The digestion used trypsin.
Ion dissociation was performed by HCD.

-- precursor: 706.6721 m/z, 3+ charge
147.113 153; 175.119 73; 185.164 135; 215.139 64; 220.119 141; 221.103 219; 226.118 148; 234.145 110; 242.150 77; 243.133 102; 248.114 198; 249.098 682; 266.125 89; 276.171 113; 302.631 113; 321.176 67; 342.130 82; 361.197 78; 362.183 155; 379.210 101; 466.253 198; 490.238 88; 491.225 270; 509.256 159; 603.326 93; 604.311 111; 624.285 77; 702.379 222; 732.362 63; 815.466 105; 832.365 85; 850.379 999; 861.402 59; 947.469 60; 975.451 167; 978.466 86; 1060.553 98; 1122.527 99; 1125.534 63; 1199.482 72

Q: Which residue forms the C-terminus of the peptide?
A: Lysine, written K.

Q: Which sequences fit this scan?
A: QHIELQEDFKPEDTSSSK
Conf.: very high, 99%

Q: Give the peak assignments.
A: 850.379 (y(8)), 249.098 (b(2)-NH3), 491.225 (b(4)-NH3), 248.114 (b(2)-H2O), 975.451 (b(8)-H2O), 509.256 (y(5)), 362.183 (b(3)-NH3), 147.113 (y(1)), 276.171 (internal-FK), 604.311 (b(5)-NH3), 234.145 (y(2)), 243.133 (internal-IE), 379.210 (b(3)), 1122.527 (b(9)-H2O), 603.326 (b(5)-H2O), 266.125 (b(2)), 490.238 (b(4)-H2O), 978.466 (y(9)), 832.365 (y(8)-H2O), 342.130 (internal-PED), 361.197 (b(3)-H2O), 624.285 (y(6)), 242.150 (internal-LQ), 321.176 (y(3)), 215.139 (internal-IE-CO), 732.362 (b(6)-NH3), 1125.534 (y(10)), 861.402 (b(7)-NH3)

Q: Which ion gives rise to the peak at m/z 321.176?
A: The identity of the m/z 321.176 peak is y(3): the last 3 residues (SSK), charge 1+.

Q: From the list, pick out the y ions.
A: y1, y2, y3, y5, y6, y8, y9 and y10.